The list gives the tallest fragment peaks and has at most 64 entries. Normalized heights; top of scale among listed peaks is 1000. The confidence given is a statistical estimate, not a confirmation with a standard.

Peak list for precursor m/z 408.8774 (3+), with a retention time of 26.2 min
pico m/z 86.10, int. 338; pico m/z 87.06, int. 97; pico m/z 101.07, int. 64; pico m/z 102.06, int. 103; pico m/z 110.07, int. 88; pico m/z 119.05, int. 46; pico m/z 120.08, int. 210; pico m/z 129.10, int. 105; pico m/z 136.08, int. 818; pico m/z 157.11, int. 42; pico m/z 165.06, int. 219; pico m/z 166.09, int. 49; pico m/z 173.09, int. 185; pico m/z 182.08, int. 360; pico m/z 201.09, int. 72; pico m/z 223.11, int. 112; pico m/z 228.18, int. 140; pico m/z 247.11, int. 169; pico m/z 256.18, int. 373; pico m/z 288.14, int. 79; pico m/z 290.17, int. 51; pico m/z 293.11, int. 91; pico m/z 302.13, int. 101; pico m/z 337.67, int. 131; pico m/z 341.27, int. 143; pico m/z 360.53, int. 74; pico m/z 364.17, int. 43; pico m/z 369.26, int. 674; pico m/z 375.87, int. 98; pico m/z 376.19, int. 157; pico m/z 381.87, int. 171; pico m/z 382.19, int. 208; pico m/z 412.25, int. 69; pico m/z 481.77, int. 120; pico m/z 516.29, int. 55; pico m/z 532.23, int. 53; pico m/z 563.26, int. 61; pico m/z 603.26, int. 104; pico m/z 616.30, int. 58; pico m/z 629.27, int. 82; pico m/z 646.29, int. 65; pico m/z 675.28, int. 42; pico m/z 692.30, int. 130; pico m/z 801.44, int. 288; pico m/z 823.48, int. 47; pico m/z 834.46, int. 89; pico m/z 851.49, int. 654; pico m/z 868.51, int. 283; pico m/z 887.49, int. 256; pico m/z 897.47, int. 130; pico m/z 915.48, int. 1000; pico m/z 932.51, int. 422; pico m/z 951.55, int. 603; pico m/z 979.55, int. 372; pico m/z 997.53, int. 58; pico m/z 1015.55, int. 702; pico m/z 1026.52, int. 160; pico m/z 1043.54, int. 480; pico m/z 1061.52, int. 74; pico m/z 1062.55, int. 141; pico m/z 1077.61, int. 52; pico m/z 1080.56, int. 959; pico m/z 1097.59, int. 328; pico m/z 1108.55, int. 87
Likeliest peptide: RVLM[+15.9949]ERNQY
Estimated confidence: 0.99
Modified residues: oxidation on M4
Chemical formula: C51H85N17O16S
Monoisotopic mass: 1223.6081 Da
Precursor mass error: +1.9 ppm
Share of listed intensity explained: 55%
Order taken from the database: R1-V2, E5-R6
Annotation: imm(L/I) 86.10, imm(N) 87.06, imm(Q) 101.07, imm(E) 102.06, imm(Y) 136.08, y1+ 182.08, a2+ 228.18, b2+ 256.18, y2-NH3+ 293.11, a3+ 341.27, b3+ 369.26, b4+ 516.29, y4-NH3+ 563.26, y5-NH3+ 692.30, b6+ 801.44, b7-CH4SO+ 851.49, a7+ 887.49, b7-H2O+ 897.47, b7+ 915.48, b8-CH4SO+ 979.55, a8+ 1015.55, b8-NH3+ 1026.52, b8+ 1043.54

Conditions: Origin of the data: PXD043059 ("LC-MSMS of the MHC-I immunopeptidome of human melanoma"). The sample analysed here came from Homo sapiens. Recorded for this sample: extract: MHC class I immunoprecipitated peptides. There was no protease digestion in this experiment. Measured on orbitrap.